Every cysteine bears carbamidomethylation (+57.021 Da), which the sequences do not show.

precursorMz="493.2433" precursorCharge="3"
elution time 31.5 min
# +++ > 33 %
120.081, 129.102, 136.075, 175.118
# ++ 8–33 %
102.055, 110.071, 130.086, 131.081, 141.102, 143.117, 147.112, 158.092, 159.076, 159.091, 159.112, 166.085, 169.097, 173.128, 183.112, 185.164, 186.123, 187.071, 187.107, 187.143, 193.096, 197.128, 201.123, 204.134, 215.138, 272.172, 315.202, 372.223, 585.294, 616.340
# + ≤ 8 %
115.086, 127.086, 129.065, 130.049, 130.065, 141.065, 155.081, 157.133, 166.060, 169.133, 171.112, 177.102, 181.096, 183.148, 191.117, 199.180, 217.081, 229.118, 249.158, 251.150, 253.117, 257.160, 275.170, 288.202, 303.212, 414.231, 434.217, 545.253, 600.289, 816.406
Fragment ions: -
Proposed sequence: unassigned

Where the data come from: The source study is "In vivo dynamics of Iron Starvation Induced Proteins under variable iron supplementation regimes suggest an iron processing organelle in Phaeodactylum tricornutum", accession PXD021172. The specimen is from Phaeodactylum tricornutum. The sample: material: cells. The protease here was trypsin. Data acquired on Q Exactive Plus.